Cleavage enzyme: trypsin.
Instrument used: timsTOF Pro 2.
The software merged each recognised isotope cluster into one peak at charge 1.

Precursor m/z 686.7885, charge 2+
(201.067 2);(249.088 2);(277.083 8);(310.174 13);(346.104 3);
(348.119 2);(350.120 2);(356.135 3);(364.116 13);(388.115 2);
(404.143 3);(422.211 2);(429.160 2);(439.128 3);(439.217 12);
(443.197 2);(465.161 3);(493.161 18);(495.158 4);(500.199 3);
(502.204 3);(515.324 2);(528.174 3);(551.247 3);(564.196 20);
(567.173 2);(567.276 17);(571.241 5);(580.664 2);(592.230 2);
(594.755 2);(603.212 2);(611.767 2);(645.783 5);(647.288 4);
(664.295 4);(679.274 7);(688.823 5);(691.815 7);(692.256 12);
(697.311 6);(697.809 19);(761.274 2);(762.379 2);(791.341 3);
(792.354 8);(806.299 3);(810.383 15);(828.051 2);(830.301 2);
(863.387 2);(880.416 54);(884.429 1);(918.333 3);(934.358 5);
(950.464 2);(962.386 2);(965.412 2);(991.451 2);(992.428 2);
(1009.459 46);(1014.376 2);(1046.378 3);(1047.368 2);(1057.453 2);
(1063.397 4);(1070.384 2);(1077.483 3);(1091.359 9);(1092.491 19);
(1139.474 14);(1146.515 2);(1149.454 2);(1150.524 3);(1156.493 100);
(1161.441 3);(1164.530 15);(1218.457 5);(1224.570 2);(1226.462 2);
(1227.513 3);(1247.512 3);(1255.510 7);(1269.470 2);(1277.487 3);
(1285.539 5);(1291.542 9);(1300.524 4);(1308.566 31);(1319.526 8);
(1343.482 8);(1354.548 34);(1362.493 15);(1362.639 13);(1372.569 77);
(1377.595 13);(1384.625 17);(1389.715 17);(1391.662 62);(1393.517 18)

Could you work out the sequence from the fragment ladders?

The precursor ion at m/z 686.7885 carries charge 2+, so its neutral mass is 1371.562 Da.

Start at 19.018 (water plus a proton) and follow the y series from the C-terminus:
y2 310.174: +291.156 = maybe K + Y; order not shown
y3 439.217: +129.043 = E
y4 567.276: +128.059 = Q
y ion 880.416: +313.140 = an unresolved gap
y ion 1009.459: +129.043 = E
y ion 1156.493: +147.034 = M(+15.99)
y ion 1285.539: +129.046 = E
MH+ - last y ion: 87.03 = S

b ladder (N-terminus first), start = proton (1.007):
b ion 364.116: +363.109 = an unresolved gap
b ion 493.161: +129.045 = E
b ion 564.196: +71.035 = A
b ion 692.256: +128.060 = Q
b ion 806.299: +114.043 = N
b ion 934.358: +128.059 = Q
b ion 1063.397: +129.039 = E
b ion 1226.462: +163.065 = Y
MH+ less water exceeds the last b ion by 128.10, corresponding to K

Calculated mass 1371.561 Da; matched peptide SEM(+15.99)EAQNQEYK.

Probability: 99%
Fragment assignments:
y2 310.174
y3 439.217
y4 567.276
y7 880.416
y8 1009.459
y9 1156.493
y10 1285.539
b3 364.116
b4 493.161
b5 564.196
b6 692.256
b7 806.299
b8 934.358
b9 1063.397
b10 1226.462
y5-NH3 664.295
y6-NH3 792.354
y7-NH3 863.387
y8-H2O 991.451
y8-NH3 992.428
y9-CH4SO 1092.491
y9-NH3 1139.474
b3-H2O 346.104
b4-CH4SO 429.160
b5-CH4SO 500.199
b9-NH3 1046.378
a4 465.161
p 1372.569